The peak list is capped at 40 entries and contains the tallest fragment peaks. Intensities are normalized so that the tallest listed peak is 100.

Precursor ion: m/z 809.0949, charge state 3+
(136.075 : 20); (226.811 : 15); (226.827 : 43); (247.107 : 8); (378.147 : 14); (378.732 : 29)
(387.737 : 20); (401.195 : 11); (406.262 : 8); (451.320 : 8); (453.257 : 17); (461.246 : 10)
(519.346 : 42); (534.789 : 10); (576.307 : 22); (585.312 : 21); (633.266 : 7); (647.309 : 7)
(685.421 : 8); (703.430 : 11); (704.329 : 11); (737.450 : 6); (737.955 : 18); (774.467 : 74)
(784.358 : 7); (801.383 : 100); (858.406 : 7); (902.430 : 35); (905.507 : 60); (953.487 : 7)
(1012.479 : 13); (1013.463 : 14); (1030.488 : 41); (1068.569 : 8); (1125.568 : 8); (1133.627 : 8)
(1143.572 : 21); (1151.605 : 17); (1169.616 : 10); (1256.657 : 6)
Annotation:
y5	461.246
y7	647.309
y8	704.329
y9	801.383
y9++	401.195
y10	902.430
y11	1030.488
y12	1143.572
y13	1256.657
b1	406.262
b2	519.346
b4	703.430
b5	774.467
b6	905.507
b7	1068.569
b8	1169.616
y9-NH3	784.358
y11-H2O	1012.479
y11-NH3	1013.463
y12-H2O	1125.568
b4-H2O	685.421
b8-H2O	1151.605
immonium Y	136.075
Peptide: (+304.21)-TIPSAMYTLIQTPGGESGAAR
Reliability: firm, 99%
PTMs: a TMTpro tag on the N-terminus
Calculated mass: 2424.2644 Da
Precursor error: -0.6 ppm
Matched intensity: 68%
Order not fixed by the main ion series: P3-S4, G15-E16, S17-R21

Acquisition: The proteins underwent trypsin digestion. The spectra were recorded on Orbitrap Fusion Lumos.